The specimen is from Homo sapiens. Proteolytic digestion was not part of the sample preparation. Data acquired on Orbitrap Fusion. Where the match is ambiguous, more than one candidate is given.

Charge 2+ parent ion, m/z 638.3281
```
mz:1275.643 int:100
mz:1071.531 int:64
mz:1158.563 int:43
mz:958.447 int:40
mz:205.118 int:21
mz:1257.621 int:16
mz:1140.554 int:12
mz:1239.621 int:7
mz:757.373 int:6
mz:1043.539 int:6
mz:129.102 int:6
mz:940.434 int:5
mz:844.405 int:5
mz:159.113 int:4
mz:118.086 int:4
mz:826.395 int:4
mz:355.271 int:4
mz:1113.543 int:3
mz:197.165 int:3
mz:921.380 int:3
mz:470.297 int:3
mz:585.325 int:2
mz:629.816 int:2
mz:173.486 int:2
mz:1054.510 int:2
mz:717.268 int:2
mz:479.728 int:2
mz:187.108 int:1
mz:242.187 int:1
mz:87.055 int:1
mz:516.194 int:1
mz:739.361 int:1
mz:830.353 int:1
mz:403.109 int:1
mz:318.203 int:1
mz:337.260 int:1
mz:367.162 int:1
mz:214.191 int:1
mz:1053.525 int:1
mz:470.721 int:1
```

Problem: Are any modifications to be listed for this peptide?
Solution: None.

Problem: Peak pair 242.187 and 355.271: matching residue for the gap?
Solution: Gap of 113.084 observed, consistent with residue mass 113.084 for leucine or isoleucine (L/I).

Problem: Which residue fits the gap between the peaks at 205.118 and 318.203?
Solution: It works out to 113.085, which fits leucine or isoleucine (L/I) (residue mass 113.084).

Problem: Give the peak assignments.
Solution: 118.086 = y1 +V, 205.118 = y2 +S, 318.203 = y3 +L, 921.380 = y9, 242.187 = b2 +KI, 355.271 = b3 +I, 470.297 = b4 +D, 585.325 = b5 +D, 757.373 = b7 +GD, 844.405 = b8 +S, 958.447 = b9 +N, 479.728 = b9++, 1071.531 = b10 +L, 1158.563 = b11 +S, 187.108 = y2-H2O, 337.260 = b3-H2O, 739.361 = b7-H2O, 826.395 = b8-H2O, 940.434 = b9-H2O, 470.721 = b9-H2O++, 1053.525 = b10-H2O, 1054.510 = b10-NH3, 1140.554 = b11-H2O, 214.191 = a2, 1043.539 = a10, 629.816 = prec-NH3++, 1275.643 = prec, 403.109 = internal-DDGD, 87.055 = imm N

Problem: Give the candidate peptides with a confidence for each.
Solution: KIIDDGDSNLSV
Posterior probability: 99%